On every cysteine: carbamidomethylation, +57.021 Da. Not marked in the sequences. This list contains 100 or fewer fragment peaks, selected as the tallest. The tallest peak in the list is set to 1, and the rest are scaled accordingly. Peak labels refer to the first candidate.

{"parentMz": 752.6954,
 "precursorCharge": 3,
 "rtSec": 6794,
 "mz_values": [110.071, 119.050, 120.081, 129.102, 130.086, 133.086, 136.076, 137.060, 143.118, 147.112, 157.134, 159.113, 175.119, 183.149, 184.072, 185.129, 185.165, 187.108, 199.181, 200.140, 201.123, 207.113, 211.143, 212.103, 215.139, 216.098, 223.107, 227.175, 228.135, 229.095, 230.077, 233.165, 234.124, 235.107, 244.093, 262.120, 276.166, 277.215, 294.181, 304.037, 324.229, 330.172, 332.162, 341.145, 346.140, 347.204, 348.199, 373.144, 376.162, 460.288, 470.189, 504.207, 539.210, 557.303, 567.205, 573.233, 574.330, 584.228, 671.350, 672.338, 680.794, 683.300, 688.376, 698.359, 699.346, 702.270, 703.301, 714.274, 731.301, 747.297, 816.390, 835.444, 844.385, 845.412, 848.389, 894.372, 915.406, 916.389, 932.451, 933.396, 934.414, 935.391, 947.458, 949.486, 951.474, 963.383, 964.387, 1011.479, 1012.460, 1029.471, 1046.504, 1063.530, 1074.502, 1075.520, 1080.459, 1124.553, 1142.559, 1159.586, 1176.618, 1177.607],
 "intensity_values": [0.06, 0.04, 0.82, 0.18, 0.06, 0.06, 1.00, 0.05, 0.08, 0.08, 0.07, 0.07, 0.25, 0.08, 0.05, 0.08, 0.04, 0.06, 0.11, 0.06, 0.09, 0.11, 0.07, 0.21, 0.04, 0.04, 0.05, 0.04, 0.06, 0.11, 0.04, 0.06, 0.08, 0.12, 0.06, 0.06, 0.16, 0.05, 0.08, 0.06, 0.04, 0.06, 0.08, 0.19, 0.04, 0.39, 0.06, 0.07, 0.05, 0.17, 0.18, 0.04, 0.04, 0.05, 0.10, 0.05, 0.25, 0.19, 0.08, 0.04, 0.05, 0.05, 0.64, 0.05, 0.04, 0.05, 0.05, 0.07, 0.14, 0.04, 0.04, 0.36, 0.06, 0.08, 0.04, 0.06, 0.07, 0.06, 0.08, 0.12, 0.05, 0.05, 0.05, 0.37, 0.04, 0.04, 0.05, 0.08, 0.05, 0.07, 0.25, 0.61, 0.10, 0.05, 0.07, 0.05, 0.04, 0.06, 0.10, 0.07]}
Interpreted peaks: {"175.119": "y1 +R", "276.166": "y2 +T", "347.204": "y3 +A", "460.288": "y4 +I", "574.330": "y5 +N", "688.376": "y6 +N", "835.444": "y7 +F", "949.486": "y8 +N", "1063.530": "y9 +N", "1176.618": "y10 +L", "187.108": "b2 +VS", "933.396": "b8", "1080.459": "b9 +F", "557.303": "y5-NH3", "671.350": "y6-NH3", "932.451": "y8-NH3", "1046.504": "y9-NH3", "1159.586": "y10-NH3", "332.162": "b3-H2O", "159.113": "a2", "157.134": "int(IA-CO)", "185.129": "int(IA)", "200.140": "int(LN-CO)", "212.103": "int(PN)", "216.098": "int(NE-CO)", "228.135": "int(LN)", "229.095": "int(NN)", "234.124": "int(NF-CO)", "244.093": "int(NE)", "262.120": "int(NF)", "341.145": "int(PNE)", "376.162": "int(NNF)", "470.189": "int(PNEE)", "504.207": "int(YPNE)", "584.228": "int(PNEEN)", "731.301": "int(PNEENF)", "120.081": "imm. F", "136.076": "imm. Y"}
Sequence: VSYPNEENFLNNFNNIATR [0.99]
PTMs: none
Mass error: +1.6 ppm
Explained intensity: 67%
Bonds covered: 12 of 18
Measured neutral mass: 2255.064 Da
Stretches of unproven order: V1-S2, Y3-N8

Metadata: Organism of origin: Helicobacter cinaedi CCUG 18818 = ATCC BAA-847. Conditions of this sample: strain: ATCC BAA-847. Proteins were proteolysed with trypsin. What were the spectra measured on? Q Exactive HF.